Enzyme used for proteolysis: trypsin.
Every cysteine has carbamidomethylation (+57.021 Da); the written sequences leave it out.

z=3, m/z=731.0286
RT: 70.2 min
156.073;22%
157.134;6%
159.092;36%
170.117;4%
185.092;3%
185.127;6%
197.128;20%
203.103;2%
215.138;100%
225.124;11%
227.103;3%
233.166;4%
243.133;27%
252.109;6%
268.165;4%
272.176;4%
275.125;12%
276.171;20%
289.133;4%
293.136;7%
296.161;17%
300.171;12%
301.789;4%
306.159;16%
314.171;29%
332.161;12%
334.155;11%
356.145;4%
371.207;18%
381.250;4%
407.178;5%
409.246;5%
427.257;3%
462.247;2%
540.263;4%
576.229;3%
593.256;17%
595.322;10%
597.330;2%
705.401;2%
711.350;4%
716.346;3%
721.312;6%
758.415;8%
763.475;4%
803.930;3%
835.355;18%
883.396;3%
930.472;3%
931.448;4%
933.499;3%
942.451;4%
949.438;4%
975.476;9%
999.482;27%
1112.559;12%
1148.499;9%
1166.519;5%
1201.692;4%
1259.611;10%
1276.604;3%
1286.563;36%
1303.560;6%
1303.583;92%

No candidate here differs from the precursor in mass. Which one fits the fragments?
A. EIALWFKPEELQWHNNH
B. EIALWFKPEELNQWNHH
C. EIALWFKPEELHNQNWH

B

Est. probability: 99%
Interpreted peaks: 293.136 is y2; 407.178 is y3; 593.256 is y4; 721.312 is y5; 835.355 is y6; 1303.583 is y10; 716.346 is y11^2+; 243.133 is b2; 314.171 is b3; 427.257 is b4; 275.125 is y2-H2O; 576.229 is y4-NH3; 1286.563 is y10-NH3; 225.124 is b2-H2O; 296.161 is b3-H2O; 409.246 is b4-H2O; 595.322 is b5-H2O; 215.138 is a2; 157.134 is IA-CO internal; 185.127 is IA internal; 227.103 is PE internal; 252.109 is NH internal; 272.176 is LW-CO internal; 276.171 is FK internal; 300.171 is LW internal; 306.159 is WF-CO internal; 334.155 is WF internal; 356.145 is PEE internal; 371.207 is ALW internal; 462.247 is WFK internal; 159.092 is immonium W